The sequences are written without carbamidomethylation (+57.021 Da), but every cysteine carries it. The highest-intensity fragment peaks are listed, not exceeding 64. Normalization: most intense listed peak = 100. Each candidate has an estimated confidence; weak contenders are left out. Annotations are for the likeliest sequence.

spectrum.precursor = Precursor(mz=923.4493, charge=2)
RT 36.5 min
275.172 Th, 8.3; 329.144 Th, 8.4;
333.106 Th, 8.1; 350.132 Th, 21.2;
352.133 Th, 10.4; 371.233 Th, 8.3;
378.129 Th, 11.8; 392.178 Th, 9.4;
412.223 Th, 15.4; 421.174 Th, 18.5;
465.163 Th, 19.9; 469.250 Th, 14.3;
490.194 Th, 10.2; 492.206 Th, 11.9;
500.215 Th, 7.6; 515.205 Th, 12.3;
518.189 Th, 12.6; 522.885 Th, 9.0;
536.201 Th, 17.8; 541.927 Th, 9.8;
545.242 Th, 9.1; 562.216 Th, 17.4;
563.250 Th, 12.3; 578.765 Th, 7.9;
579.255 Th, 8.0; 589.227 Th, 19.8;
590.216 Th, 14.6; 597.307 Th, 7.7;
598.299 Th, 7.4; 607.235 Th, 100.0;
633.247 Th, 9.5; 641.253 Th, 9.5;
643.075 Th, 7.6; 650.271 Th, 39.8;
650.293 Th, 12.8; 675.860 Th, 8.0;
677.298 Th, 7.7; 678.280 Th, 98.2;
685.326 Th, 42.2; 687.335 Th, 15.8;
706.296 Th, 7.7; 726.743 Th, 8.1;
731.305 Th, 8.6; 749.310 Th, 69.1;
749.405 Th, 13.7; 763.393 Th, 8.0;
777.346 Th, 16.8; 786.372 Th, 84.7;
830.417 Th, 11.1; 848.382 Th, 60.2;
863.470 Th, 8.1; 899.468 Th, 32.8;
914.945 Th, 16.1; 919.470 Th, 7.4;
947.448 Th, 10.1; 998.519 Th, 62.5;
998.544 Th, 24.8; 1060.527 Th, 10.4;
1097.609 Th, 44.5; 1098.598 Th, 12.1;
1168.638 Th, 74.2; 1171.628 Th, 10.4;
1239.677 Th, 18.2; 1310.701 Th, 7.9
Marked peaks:
y3 +AGK 275.172
y4 +H 412.223
y5 +G 469.250
y6 +E 598.299
y7 +S 685.326
y8 +T 786.372
y9 +L 899.468
y10 +V 998.519
y11 +V 1097.609
y12 +A 1168.638
y13 +A 1239.677
y14 +A 1310.701
y17++ +YAD 830.417
b3 +ADY 350.132
b4 +A 421.174
b5 +D 536.201
b6 +A 607.235
b7 +A 678.280
b8 +A 749.310
b9 +V 848.382
b10 +V 947.448
b11 +L 1060.527
b5-H2O 518.189
b6-H2O 589.227
b8-H2O 731.305
prec-NH3++ 914.945
int. ADAA 329.144
int. DYAD 465.163
Top candidate: ADYADAAAVVLTSEGHAGK
Confidence: very strong
Modifications: none | Calculated mass: 1844.8905 Da | Error: -3.5 ppm | Bonds covered: 15 of 18 | Protein match: Triphenylmethane reductase (TMR)-like protein (CCNA_03480, A0A0H3CDD8) | Taxon: Caulobacter vibrioides | Residues whose order the peaks leave open: A1-D2, A17-K19

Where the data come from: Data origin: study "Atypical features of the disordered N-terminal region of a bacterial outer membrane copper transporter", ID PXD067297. Sample organism: Caulobacter vibrioides NA1000. Recorded for this sample: strain: NA1000; medium: PYE. The peptides come from proteins digested with trypsin. Mass spectrometer: timsTOF Pro.